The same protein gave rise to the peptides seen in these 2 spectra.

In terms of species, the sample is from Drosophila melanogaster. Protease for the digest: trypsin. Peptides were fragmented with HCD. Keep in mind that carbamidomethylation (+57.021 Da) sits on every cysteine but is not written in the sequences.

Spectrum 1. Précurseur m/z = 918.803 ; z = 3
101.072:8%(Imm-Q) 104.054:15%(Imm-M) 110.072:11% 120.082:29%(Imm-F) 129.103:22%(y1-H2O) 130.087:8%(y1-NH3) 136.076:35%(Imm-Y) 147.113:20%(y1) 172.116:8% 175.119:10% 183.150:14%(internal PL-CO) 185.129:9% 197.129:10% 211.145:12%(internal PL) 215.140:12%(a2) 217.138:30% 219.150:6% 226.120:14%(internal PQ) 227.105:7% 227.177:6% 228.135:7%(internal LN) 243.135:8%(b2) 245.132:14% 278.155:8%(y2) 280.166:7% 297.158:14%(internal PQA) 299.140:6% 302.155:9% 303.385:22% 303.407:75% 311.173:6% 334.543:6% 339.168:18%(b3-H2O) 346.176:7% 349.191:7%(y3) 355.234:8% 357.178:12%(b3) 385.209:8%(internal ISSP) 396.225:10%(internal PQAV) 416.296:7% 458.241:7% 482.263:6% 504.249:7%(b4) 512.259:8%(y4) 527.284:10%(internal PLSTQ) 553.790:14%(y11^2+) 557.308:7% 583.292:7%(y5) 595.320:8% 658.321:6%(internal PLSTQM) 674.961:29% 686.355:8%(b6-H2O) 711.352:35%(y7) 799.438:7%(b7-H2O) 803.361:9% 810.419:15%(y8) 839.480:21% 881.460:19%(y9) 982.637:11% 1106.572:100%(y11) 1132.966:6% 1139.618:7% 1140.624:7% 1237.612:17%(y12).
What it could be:
1. ELNFVTISSPLSTQMPQAVGAAYAMK 99%

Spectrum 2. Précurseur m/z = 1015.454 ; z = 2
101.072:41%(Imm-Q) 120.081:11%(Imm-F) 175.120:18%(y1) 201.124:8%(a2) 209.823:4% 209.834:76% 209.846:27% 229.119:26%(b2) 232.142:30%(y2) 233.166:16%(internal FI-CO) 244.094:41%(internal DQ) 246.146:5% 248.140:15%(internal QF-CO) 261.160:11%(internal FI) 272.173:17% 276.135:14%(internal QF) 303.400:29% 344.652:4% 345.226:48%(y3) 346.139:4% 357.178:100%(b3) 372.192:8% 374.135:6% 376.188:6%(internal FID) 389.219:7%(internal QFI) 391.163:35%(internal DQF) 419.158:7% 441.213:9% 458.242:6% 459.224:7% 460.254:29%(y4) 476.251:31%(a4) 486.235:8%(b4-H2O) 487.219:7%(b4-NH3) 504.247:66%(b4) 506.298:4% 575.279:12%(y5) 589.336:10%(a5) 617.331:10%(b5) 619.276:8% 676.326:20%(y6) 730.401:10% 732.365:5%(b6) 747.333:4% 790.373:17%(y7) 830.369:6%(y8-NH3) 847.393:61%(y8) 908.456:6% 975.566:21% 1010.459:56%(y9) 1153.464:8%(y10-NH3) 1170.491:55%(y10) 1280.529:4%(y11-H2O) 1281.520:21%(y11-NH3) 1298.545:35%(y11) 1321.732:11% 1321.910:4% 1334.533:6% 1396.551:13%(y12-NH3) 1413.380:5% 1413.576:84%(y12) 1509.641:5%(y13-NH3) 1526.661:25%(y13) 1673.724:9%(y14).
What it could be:
1. IDQFIDQCYGNTDDLGR 99%

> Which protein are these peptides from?
2-oxoisovalerate dehydrogenase subunit alpha (Bckdha, Q9VHB8).

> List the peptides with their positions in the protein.
IDQFIDQCYGNTDDLGR (163-179), ELNFVTISSPLSTQMPQAVGAAYAMK (191-216).

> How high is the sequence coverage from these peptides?
Out of 439 residues, 43; that is 10%.